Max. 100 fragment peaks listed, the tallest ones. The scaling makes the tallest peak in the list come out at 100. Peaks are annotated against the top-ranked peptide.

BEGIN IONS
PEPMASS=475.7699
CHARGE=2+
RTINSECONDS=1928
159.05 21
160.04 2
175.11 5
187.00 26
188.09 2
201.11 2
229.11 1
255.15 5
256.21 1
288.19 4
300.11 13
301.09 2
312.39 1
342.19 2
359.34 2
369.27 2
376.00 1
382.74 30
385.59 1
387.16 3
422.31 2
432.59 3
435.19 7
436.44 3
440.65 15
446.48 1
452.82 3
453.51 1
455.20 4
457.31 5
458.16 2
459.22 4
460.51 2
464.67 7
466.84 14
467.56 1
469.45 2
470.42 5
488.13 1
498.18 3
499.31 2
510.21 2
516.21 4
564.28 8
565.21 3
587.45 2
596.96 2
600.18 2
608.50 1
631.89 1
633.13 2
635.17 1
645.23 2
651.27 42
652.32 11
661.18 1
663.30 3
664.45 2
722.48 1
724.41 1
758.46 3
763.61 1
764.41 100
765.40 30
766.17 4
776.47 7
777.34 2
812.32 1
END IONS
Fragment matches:
- y1 +R, 175.11
- y2 +I, 288.19
- y3 +F, 435.19
- y4 +E, 564.28
- y5 +S, 651.27
- y6 +I, 764.41
- y6^2, 382.74
- b2 +SV, 187.00
- b3 +I, 300.11
- b4 +S, 387.16
- b5 +E, 516.21
- b6 +F, 663.30
- b7 +I, 776.47
- b5-H2O, 498.18
- b7-H2O, 758.46
- a2, 159.05
- parent-H2O^2, 466.84
- y4 13C, 565.21
- y5 13C, 652.32
- b6 13C, 664.45
- y6 13C, 765.40
- b7 13C, 777.34
Plausible peptides:
1) SVISEFIR - 99%
Monoisotopic mass: 949.5233 Da
Share of listed intensity explained: 75%
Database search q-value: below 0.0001
Measured neutral mass: 949.525 Da
Order not shown by the fragments: S1-V2

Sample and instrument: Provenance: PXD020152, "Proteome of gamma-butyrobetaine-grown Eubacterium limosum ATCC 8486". organism=Eubacterium limosum. Proteome of Eubacterium limosum grown on gamma-butyrobetaine to identify enzymes for its demethylation. Four biological replicate cultures were analyzed; comparison to lactate-grown cells comes from earlier datasets. The sample: strain: ATCC 8486; genome: CP019962.1; material: cells; treatment: gamma-butyrobetaine as growth substrate; dose: 50 mM; medium: defined anaerobic low salt medium. The proteins were cleaved with trypsin. Mass spectrometer used: Orbitrap Fusion. Fragments were measured at unit resolution, so match them within 0.5 m/z.